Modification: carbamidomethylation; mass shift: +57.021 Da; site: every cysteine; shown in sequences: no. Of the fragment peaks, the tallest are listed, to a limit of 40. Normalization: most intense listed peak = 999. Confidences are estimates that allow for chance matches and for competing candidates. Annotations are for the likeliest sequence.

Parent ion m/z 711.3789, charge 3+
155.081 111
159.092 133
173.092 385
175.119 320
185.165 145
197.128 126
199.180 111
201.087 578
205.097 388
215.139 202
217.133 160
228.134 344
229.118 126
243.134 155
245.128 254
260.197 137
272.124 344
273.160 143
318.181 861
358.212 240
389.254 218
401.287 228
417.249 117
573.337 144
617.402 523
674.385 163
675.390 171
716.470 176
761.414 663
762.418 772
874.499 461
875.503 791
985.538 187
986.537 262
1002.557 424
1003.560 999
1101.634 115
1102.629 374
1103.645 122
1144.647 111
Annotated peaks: y(2)+ +IK at 260.20 | y(5)+ +PFI at 617.40 | y(6)+ +V at 716.47 | b(2)+ +AE at 201.09 | b(3)+ +A at 272.12 | a(2)+ at 173.09
Proposed peptides: {"AEAAQNAGKFADEIVPFIIK": "90%"}
Mods: none
Share of listed intensity explained: 17%
Precursor neutral mass: 2131.115 Da
Looks chimeric with: FGLVQLSTGDLLR [z=2] - y(1)+ at 175.12 | b(2)+ at 205.10 | b(3)+ at 318.18 | y(3)+ at 401.29 | b(4)+ at 417.25 | y(5)+ at 573.34 | y(6)+ at 674.39 | y(7)+ at 761.41 | y(8)+ at 874.50 | y(9)+ at 1002.56

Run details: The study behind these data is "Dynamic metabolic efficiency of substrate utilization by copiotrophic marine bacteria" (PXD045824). Organisms in this study: Alteromonas macleodii and Ruegeria pomeroyi DSS-3. The proteins had been digested by trypsin. The experiment used Orbitrap Fusion as its mass spectrometer.